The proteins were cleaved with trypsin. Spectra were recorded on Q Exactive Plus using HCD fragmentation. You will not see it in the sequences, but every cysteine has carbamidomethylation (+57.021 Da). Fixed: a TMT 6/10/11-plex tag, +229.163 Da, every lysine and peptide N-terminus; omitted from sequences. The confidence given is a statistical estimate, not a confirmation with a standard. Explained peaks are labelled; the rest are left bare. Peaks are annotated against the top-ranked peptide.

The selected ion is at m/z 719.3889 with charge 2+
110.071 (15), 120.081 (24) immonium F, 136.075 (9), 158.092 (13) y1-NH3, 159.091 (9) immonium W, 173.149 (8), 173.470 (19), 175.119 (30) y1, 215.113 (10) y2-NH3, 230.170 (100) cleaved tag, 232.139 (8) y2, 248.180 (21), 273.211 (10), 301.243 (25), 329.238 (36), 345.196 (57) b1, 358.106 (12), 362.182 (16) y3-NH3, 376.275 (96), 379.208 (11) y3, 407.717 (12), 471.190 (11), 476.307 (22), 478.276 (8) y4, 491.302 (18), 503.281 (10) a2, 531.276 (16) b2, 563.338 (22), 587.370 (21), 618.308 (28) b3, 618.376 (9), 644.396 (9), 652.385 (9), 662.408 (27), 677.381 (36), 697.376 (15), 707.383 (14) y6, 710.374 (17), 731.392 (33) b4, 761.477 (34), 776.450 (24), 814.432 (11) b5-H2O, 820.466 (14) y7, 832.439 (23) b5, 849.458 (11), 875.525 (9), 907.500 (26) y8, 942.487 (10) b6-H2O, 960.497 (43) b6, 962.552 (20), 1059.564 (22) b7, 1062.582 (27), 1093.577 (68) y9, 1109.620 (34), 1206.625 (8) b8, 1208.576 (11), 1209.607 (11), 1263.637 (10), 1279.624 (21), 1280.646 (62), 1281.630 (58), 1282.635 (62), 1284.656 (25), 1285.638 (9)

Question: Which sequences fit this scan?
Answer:
1) DWSLTQVFGR, 99%

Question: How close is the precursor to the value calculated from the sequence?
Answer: That is an error of +1.2 ppm, since the calculated m/z is 719.3880.

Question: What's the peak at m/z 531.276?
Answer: The signal at m/z 531.276 corresponds to b2, namely the first 2 residues (DW), charge 1+.